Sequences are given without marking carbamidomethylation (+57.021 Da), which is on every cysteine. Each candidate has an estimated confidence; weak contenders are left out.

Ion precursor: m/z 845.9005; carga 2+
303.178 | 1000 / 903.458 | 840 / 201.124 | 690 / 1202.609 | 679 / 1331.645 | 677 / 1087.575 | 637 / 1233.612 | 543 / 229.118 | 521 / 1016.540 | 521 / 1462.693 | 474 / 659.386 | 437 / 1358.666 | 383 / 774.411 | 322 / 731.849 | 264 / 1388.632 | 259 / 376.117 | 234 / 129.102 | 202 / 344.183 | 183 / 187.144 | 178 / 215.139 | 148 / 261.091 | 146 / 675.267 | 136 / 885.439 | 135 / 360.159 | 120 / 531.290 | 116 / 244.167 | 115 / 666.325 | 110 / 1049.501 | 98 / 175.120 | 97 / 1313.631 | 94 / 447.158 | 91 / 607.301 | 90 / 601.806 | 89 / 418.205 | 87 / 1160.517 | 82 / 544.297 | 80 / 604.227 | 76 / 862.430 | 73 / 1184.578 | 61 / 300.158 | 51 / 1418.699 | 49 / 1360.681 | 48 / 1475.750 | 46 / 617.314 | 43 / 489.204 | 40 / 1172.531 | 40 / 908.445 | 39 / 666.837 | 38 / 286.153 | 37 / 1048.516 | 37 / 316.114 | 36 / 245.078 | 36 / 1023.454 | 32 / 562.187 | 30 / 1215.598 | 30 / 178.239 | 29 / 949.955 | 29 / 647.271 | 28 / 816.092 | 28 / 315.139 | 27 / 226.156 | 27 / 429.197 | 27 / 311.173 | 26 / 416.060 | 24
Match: DIMEDAIEDKLDQR
Posterior probability: 99%
Alternative assignments: nothing close
Mass error: -0.9 ppm; Matched intensity: 77%; Observed mass: 1689.786 Da; Residues whose order the peaks leave open: D1-I2
Peak assignments:
| m/z | ion |
|---|---|
| 175.12 | y1 |
| 201.12 | a2 |
| 229.12 | b2 |
| 245.08 | int. ED |
| 261.09 | int. ME |
| 286.15 | y2-NH3 |
| 300.16 | int. DAI |
| 303.18 | y2 |
| 316.11 | int. EDA |
| 360.16 | b3 |
| 376.12 | int. MED |
| 418.21 | y3 |
| 429.20 | int. EDAI |
| 447.16 | int. MEDA |
| 489.20 | b4 |
| 531.29 | y4 |
| 544.30 | y9++ |
| 601.81 | y10++ |
| 604.23 | b5 |
| 647.27 | a6 |
| 659.39 | y5 |
| 666.33 | y11++ |
| 675.27 | b6 |
| 731.85 | y12++ |
| 774.41 | y6 |
| 885.44 | y7-H2O |
| 903.46 | y7 |
| 1016.54 | y8 |
| 1087.58 | y9 |
| 1160.52 | b10 |
| 1202.61 | y10 |
| 1313.63 | y11-H2O |
| 1331.65 | y11 |
| 1388.63 | b12 |
| 1462.69 | y12 |

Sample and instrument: Species in the dataset: Spodoptera frugiperda and Trichoplusia ni. Sample conditions: strain: High Five; material: cells; extract: tryptic peptides, high pH reversed-phase prefractionated; method: MaxQuant Andromeda peak list, HCD FTMS. The protein sample was treated with trypsin for digestion. Fragments with a clear isotope pattern were recalculated as singly charged ions.